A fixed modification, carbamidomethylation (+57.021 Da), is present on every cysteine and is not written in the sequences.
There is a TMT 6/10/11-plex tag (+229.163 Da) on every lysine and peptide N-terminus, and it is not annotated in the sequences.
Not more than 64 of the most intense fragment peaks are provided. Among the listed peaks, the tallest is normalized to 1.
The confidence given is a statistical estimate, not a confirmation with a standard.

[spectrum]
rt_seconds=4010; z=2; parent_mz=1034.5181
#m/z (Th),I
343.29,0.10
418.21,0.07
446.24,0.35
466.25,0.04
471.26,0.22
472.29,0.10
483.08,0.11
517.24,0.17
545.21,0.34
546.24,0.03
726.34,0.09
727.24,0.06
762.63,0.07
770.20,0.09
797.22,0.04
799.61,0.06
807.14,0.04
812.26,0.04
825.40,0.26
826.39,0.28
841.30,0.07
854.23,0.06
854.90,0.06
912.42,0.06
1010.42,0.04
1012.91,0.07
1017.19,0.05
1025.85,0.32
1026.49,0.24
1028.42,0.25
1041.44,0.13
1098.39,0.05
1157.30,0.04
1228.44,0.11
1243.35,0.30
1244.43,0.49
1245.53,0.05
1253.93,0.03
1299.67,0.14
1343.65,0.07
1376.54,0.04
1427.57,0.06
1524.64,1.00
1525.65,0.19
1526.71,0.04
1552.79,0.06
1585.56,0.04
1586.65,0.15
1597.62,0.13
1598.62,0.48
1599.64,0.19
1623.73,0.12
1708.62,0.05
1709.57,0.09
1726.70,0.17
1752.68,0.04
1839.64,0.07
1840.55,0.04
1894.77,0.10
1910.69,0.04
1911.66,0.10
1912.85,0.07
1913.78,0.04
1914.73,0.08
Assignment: IQPGTVPGCNNSMPGGPR, probability 0.90
Mods: only the fixed ones | Chemical formula: C83[13C]4H143N26[15N]O27S2 | Calculated monoisotopic mass: 2067.0193 Da | Mass error: +1.1 ppm | Matched intensity: 27% | Bond coverage: 6 of 17 | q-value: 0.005 | Species: Mus musculus | Observed mass: 2067.022 Da | Order taken from the database: P3-T5, P7-G8, C9-M13, P14-R18
Ion assignments: y5 at 483.08 | y10++ at 545.21 | y12 at 1243.35 | y16 at 1597.62 | b1 at 343.29 | b2 at 471.26 | b5 at 726.34 | b6 at 825.40 | b13 at 1585.56 | y5-NH3 at 466.25 | y8-H2O at 797.22 | y9-NH3 at 912.42 | y17-NH3 at 1708.62 | precursor-H2O++ at 1025.85 | precursor-NH3++ at 1026.49

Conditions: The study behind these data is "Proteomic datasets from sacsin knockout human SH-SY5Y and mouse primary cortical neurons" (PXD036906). The sample is from Mus musculus. Enzymatic digestion was performed using trypsin. The technique used to fragment the peptides was CID. Fragment tolerance: 0.5 m/z.